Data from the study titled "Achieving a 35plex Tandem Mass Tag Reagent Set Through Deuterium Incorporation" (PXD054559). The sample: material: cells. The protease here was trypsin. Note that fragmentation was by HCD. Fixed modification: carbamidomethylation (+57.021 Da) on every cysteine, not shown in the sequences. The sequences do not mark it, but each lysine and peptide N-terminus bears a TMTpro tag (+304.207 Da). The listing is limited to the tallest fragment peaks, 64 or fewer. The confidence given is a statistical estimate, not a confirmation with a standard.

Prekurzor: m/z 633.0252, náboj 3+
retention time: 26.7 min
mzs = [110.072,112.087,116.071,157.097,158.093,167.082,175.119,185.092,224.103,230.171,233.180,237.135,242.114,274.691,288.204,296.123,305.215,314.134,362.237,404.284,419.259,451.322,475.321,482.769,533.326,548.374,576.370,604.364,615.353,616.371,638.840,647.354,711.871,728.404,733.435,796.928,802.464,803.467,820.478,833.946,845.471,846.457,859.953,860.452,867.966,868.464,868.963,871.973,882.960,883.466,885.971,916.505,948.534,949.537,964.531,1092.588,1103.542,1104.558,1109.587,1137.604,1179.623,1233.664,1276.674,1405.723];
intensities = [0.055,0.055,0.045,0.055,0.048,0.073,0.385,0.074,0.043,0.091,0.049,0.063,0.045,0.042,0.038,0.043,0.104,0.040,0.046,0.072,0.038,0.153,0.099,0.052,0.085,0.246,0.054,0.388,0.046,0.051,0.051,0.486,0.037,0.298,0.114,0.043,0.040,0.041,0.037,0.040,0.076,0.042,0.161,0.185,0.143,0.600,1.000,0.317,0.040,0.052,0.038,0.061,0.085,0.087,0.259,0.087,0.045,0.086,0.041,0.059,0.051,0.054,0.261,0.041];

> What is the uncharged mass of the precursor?
1896.054 Da, calculated as (m/z − 1.00728) × 3.

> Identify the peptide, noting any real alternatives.
GLEPSGAPRPNLTQR, probability 99%

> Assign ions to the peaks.
ion	m/z
imm R-NH3	112.087
y1-NH3	158.093
y1	175.119
PSG-H2O internal	224.103
PSG internal	242.114
EPS-H2O internal	296.123
intact tag	305.215
EPS internal	314.134
b1	362.237
b2	475.321
y8-NH3 2+	482.769
a3	576.370
b3	604.364
y12-NH3 2+	638.840
y12 2+	647.354
y13 2+	711.871
y6	728.404
b6	845.471
b7	916.505
y8-NH3	964.531
y10-NH3	1092.588
y11-NH3	1179.623
y12-NH3	1276.674
y13-NH3	1405.723